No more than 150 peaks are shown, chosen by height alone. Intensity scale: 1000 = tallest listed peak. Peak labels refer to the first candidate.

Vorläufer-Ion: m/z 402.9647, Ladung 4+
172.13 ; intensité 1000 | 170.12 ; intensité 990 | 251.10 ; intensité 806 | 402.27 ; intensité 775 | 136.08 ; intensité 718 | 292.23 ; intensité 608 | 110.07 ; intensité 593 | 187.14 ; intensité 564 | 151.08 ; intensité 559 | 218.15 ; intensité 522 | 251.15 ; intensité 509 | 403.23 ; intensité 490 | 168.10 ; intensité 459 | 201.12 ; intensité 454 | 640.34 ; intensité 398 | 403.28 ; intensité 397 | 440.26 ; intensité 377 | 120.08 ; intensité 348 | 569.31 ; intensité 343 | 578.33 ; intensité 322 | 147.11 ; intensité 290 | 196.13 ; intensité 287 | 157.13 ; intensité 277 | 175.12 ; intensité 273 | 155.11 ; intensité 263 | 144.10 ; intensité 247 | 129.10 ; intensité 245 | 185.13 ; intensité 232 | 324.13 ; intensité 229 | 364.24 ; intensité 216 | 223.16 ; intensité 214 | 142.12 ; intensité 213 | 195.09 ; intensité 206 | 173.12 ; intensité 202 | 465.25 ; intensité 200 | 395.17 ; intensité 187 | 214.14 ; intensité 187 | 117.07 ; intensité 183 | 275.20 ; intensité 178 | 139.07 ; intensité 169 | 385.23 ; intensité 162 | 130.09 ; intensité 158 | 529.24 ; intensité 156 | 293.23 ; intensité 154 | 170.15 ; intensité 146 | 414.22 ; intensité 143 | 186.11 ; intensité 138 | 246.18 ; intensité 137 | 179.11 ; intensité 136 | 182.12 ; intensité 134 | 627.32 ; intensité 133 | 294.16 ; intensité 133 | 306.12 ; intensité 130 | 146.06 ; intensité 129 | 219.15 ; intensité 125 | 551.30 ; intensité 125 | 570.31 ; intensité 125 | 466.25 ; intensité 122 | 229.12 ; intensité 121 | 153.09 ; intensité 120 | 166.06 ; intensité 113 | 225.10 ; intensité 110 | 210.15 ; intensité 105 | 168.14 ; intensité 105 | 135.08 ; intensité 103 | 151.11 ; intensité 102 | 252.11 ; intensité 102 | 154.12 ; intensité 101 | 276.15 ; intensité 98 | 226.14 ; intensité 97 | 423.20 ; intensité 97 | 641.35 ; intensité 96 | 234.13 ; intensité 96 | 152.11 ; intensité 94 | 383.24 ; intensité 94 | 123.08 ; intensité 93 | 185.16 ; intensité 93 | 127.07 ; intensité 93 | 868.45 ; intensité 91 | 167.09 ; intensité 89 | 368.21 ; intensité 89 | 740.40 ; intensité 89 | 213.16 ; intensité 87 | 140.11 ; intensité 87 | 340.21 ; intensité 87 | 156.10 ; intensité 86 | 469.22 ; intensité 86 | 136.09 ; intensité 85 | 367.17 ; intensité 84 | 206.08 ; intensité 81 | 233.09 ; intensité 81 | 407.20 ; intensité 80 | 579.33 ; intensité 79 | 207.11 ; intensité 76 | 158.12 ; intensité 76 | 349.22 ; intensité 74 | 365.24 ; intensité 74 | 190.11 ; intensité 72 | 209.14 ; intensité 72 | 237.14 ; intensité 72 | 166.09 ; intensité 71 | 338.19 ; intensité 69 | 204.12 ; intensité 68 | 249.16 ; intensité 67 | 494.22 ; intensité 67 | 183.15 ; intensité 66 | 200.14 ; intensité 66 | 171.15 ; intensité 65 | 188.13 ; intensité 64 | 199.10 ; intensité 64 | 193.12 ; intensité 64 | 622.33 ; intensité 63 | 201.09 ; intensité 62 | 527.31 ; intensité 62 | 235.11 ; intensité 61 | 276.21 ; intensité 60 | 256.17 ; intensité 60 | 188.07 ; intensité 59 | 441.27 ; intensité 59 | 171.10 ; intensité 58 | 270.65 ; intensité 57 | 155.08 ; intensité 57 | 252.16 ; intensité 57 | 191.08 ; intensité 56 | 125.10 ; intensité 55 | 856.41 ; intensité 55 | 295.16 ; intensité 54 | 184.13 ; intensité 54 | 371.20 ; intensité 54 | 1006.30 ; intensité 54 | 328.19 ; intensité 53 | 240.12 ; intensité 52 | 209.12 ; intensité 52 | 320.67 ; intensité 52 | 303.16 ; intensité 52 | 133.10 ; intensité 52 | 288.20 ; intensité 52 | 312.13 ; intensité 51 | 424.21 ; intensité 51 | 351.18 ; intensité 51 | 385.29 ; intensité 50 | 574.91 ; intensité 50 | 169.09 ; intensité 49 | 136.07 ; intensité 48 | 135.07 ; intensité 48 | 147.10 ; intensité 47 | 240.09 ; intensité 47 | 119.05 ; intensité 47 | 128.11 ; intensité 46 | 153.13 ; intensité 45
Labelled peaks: 147.11 y1 +K, 246.18 y2 +V, 383.24 y3 +H, 440.26 y4 +G, 569.31 y5 +E, 640.34 y6 +A, 320.67 y6++, 868.45 y8 +DL, 529.24 b4, 371.20 b6++ +IV, 129.10 y1-H2O, 130.09 y1-NH3, 551.30 y5-H2O, 276.15 y5-H2O++, 622.33 y6-H2O, 251.10 a2, 294.16 internal GHV, 306.12 internal EGH-H2O, 324.13 internal EGH, 328.19 internal IVD, 364.24 internal IHI, 395.17 internal AEGH, 414.22 internal YIH, 423.20 internal EGHV, 441.27 internal IVDL, 465.25 internal HIVD, 110.07 immonium H, 136.08 immonium Y, 252.11 a2 M+1, 295.16 internal GHV M+1, 365.24 internal IHI M+1, 424.21 internal EGHV M+1, 466.25 internal HIVD M+1, 570.31 y5 M+1, 641.35 y6 M+1
Peptide call: DYIHIVDLAEGHVK (99%)
Elemental formula: C73H113N19O22
Calculated monoisotopic mass: 1607.8308 Da
Error: -0.7 ppm
Explained intensity: 28%
Bonds covered: 8 of 13
Protein's organism: Drosophila melanogaster
Observed mass: 1607.830 Da

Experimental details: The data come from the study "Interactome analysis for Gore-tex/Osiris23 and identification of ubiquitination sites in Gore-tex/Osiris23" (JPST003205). organism=Drosophila melanogaster. The study asks how the ER protein Gore-tex/Osiris23 (Gox) drives nanopore formation in Drosophila olfactory hair cuticle through ER-phagy and endocytosis. Affinity purification mass spectrometry of tagged Gox expressed in S2 cells was used to find interacting proteins, and a PTM analysis mapped Gox ubiquitination sites. Cleavage enzyme: trypsin.